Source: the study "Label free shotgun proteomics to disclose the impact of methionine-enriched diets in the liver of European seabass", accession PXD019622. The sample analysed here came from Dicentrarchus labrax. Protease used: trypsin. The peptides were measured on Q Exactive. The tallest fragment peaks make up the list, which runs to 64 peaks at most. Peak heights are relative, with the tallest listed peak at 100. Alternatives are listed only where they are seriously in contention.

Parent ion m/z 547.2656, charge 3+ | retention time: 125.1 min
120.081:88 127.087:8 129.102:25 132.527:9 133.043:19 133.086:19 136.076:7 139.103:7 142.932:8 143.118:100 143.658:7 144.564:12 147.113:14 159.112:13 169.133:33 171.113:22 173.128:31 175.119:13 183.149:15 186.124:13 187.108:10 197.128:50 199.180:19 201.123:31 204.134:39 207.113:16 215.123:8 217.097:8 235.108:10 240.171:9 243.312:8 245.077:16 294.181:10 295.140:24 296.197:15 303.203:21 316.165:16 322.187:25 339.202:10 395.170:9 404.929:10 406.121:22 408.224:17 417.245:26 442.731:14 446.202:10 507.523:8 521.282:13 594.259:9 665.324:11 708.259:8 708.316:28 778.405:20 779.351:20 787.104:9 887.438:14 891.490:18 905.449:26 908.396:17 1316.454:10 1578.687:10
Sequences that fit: {"GIFSVLDEAC(+57.02)MNVGK": "99%"}
Mods: carbamidomethylation on C10 | Theoretical neutral mass: 1638.7746 Da | Precursor error: +0.2 ppm | Share of listed intensity explained: 41% | Cleavages seen: 8 of 14 | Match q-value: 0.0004 | Precursor neutral mass: 1638.775 Da
Fragment assignments: 147.11 is y1 | 204.13 is y2 | 303.20 is y3 | 417.25 is y4 | 708.32 is y6 | 779.35 is y7 | 908.40 is y8 | 171.11 is b2 | 129.10 is y1-H2O | 186.12 is y2-H2O | 187.11 is y2-NH3 | 143.12 is a2 | 406.12 is internal C(+57.02)MN | 120.08 is immonium F | 133.04 is immonium C(cam)